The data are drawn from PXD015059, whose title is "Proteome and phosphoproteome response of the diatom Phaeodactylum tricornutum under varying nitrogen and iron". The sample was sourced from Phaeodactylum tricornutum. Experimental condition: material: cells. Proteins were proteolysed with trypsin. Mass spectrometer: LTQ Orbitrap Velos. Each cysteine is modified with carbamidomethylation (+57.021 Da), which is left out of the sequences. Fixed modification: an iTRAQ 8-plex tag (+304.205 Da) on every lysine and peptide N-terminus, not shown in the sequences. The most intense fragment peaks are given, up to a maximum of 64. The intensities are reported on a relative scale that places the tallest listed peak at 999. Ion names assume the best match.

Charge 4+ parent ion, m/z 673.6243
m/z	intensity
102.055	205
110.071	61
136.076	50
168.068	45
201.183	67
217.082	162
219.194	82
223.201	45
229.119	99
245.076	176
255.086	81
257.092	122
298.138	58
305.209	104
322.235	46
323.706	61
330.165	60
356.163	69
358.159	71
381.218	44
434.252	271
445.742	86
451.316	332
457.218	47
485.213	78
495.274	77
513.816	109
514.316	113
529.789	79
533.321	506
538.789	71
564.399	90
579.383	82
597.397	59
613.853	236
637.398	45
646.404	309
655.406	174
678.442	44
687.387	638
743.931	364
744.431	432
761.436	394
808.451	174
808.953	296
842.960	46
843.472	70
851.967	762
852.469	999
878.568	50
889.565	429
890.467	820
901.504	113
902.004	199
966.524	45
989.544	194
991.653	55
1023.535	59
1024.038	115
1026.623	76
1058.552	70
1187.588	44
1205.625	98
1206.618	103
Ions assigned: 451.316 y(1) +K; 564.399 y(2) +L; 889.565 y(5) +PDL; 1026.623 y(6) +H; 513.816 y(6)(2+); 613.853 y(8)(2+) +AE; 687.387 y(9)(2+) +F; 743.931 y(10)(2+) +L; 808.451 y(11)(2+) +E; 851.967 y(12)(2+) +S; 901.504 y(13)(2+) +V; 1023.535 y(15)(2+) +DE; 434.252 b(1) +E; 533.321 b(2) +V; 646.404 b(3) +L; 761.436 b(4) +D; 890.467 b(5) +E; 989.544 b(6) +V; 1205.625 b(8) +SE; 842.960 y(12)-H2O(2+); 1058.552 b(7)-H2O; 217.082 internal SE; 229.119 internal LD; 245.076 internal DE; 330.165 internal SEL; 358.159 internal LDE; 485.213 internal FAEH; 102.055 imm E; 110.071 imm H; 305.209 cleaved tag; 514.316 y(6)(2+) isotope; 744.431 y(10)(2+) isotope; 808.953 y(11)(2+) isotope; 852.469 y(12)(2+) isotope; 902.004 y(13)(2+) isotope; 1024.038 y(15)(2+) isotope; 1206.618 b(8) isotope
First choice: EVLDEVSELFAEHPDLLK (0.99)
Chemical formula: C108[13C]14H195N27[15N]2O38
Share of listed intensity explained: 84%
Bonds covered: 14 of 17
Protein match: Uncharacterized protein (PTTT1_LOCUS8551, A0A8J9S0A7)
Position in protein: 47-64
Measured neutral mass: 2690.468 Da